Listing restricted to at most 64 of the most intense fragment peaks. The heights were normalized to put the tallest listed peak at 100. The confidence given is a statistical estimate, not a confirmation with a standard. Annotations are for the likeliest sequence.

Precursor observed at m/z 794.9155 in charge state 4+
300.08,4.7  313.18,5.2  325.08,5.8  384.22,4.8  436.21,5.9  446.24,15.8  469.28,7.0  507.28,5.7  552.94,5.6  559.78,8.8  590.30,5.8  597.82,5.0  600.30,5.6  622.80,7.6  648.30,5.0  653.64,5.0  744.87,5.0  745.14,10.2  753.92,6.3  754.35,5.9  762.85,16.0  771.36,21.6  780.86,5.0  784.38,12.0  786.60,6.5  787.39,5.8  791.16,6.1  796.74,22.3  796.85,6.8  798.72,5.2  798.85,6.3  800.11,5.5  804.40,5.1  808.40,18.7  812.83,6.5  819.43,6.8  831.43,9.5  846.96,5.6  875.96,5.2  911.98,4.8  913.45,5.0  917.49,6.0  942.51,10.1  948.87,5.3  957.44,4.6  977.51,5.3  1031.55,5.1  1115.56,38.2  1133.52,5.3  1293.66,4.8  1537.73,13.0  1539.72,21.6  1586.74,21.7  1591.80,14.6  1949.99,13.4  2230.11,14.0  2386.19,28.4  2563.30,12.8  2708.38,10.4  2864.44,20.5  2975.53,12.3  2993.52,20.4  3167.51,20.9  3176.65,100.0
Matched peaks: y4 = 446.24 | y10 = 1115.56 | y11^2 +E = 622.80 | y23 = 2708.38 | y25 +GV = 2864.44 | b3 +LAQ = 313.18 | b5 +GV = 469.28 | b18^2 = 1031.55 | y26-17 = 2975.53 | b23-17^2 = 1293.66 | precursor = 3176.65
Candidate peptides:
#1 LAQGVFAHVRPTLDWQIEPQAMNKPSSR (prob. 0.60)
#2 something unlisted (prob. 0.40)
Measured neutral mass: 3175.633 Da

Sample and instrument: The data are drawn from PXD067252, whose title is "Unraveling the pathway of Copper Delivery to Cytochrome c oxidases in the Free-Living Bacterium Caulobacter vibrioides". The sample originates from Caulobacter vibrioides NA1000. Experimental condition: strain: NA1000; material: whole cells. For digestion, trypsin was used. Data acquired on timsTOF Pro.